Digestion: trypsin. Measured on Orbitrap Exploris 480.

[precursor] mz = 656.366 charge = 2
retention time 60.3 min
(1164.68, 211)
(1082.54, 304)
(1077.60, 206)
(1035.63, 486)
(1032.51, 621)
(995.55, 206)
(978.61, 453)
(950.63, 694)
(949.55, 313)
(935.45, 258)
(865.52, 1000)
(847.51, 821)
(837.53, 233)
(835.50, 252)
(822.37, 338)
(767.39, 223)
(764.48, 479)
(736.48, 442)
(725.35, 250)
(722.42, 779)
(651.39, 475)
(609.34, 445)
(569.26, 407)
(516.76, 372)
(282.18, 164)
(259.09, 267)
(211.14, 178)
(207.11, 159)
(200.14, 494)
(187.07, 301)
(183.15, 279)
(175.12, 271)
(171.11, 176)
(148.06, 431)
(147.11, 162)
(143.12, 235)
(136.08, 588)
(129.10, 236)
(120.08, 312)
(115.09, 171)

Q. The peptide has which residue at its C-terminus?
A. The residue is glutamate (E).

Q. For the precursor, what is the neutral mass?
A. It is 1310.717 Da, since (m/z − 1.00728) × 2 gives that value.

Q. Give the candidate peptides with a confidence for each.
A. RLLGPNITIGEE
Assignment confidence: 99%
Competing matches: none close

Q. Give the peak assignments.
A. b8 865.52; b8-18 847.51; b10 1035.63; b7 764.48; b6 651.39; b9 978.61; a7 736.48; y1 148.06; y2-18 259.09; a8 837.53; b11 1164.68

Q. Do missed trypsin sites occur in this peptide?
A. Missed after R1; count 1.